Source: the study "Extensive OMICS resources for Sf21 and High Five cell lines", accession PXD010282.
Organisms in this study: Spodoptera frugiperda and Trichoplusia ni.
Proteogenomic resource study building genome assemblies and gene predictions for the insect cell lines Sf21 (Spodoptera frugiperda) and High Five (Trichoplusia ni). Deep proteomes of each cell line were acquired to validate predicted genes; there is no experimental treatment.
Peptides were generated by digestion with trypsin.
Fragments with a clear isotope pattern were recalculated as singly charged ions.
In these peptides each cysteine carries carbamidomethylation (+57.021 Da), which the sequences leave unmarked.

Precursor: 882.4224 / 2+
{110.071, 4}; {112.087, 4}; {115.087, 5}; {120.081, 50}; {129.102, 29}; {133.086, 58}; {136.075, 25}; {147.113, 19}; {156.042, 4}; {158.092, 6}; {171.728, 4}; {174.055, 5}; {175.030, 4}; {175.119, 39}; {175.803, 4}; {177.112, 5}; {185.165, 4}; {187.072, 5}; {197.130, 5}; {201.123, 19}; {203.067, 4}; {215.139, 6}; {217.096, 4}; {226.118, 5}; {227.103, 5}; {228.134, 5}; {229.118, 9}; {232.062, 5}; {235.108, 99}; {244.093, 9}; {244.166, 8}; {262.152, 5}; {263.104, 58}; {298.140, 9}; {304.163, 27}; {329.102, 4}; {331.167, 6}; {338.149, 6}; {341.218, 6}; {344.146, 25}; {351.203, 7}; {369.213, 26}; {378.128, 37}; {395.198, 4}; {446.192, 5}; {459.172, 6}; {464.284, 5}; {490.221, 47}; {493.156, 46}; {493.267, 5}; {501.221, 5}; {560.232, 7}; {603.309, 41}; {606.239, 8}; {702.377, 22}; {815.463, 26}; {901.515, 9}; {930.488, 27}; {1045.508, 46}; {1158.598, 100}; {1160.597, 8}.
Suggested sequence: DFN(+0.98)DILDDIVLGEER (prob. 0.99)
Chemical formula: C76H118N18O30; Mass error: +2.3 ppm; Intensity explained: 68%; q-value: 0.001; Order not shown by the fragments: D1-F2, G12-E13
Explained peaks:
175.12  y1
304.16  y2
490.22  y4
603.31  y5
702.38  y6
815.46  y7
930.49  y8
1045.51  y9
1158.60  y10
263.10  b2
378.13  b3
493.16  b4
606.24  b5
158.09  y1-NH3
235.11  a2
187.07  int GE
201.12  int DI-CO
229.12  int DI
344.15  int N(+0.98)DI
112.09  immonium R-NH3
120.08  immonium F